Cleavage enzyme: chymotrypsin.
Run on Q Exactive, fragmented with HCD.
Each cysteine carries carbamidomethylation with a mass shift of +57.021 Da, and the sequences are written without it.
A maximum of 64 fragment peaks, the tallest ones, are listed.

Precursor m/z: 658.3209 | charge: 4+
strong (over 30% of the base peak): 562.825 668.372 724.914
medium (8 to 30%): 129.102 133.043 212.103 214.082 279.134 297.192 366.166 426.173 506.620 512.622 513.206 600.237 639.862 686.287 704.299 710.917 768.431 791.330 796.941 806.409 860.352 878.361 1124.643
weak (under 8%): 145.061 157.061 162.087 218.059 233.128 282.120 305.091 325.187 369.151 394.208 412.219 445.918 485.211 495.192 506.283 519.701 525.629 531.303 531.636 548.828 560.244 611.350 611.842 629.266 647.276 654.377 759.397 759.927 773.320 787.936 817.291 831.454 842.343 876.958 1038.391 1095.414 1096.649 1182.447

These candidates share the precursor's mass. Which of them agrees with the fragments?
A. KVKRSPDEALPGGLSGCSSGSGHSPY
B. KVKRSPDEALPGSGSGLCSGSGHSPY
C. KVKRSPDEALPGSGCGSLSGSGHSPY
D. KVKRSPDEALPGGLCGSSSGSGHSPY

Result: A, KVKRSPDEALPGGLSGCSSGSGHSPY.

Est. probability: 99%
Annotated peaks: 133.043 = immonium C(cam) | 145.061 = int(SG) | 212.103 = int(PGG) | 218.059 = int(GC) | 279.134 = y_2 | 282.120 = int(SGH) | 305.091 = int(SGC) | 325.187 = int(LPGG) | 366.166 = y_3 | 369.151 = int(SGHS) | 412.219 = int(PGGLS) | 445.918 = b_13+++ | 485.211 = y_4-H2O | 506.283 = b_9++ | 512.622 = b_15+++ | 519.701 = y_10++ | 531.636 = b_16+++ | 560.244 = y_5 | 562.825 = b_10++ | 611.350 = b_11++ | 629.266 = y_6-H2O | 639.862 = b_12++ | 647.276 = y_6 | 668.372 = b_13++ | 686.287 = y_7-H2O | 704.299 = y_7 | 724.914 = b_14++ | 768.431 = b_15++ | 773.320 = y_8-H2O | 787.936 = b_16-H2O++ | 791.330 = y_8 | 796.941 = b_16++ | 860.352 = y_9-H2O | 876.958 = b_17++ | 878.361 = y_9 | 1038.391 = y_10 | 1095.414 = y_11 | 1096.649 = a_10 | 1124.643 = b_10 | 1182.447 = y_12